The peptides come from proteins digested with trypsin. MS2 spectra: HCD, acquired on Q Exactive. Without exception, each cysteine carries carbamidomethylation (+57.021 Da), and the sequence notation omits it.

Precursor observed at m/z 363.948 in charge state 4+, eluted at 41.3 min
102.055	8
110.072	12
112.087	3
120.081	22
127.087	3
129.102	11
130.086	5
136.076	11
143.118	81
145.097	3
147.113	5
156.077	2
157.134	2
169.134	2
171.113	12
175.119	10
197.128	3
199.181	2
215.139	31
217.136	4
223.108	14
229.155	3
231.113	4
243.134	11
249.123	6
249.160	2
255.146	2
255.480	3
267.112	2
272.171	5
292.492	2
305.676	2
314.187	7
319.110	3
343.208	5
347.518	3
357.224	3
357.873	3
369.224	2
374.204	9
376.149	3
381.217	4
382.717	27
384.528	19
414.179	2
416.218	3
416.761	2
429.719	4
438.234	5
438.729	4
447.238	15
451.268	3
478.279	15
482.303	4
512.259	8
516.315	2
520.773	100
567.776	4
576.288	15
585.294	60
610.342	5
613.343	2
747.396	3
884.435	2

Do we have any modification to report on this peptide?
Negative.

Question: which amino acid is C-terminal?
Arginine, R.

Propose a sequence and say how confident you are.
1. GLLEFEHQRAPR (high)

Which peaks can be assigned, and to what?
102.055 imm. E, 110.072 imm. H, 112.087 imm. R-17, 120.081 imm. F, 143.118 a2, 171.113 b2, 175.119 y1, 215.139 int LE-28, 243.134 int LE, 255.146 y2-17, 255.480 y6^3+, 272.171 y2, 305.676 y5-17^2+, 314.187 y5^2+, 343.208 y3, 347.518 y8^3+, 374.204 y6-17^2+, 382.717 y6^2+, 414.179 int FEH, 438.234 y7-18^2+, 438.729 y7-17^2+, 447.238 y7^2+, 512.259 y8-17^2+, 520.773 y8^2+, 576.288 y9-18^2+, 585.294 y9^2+, 610.342 y5-17, 747.396 y6-17

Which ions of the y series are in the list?
y1, y2, y3, y5, y6, y7, y8 and y9.

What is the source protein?
Neutral alpha-glucosidase AB (GANAB, Q14697), residues 174 to 185.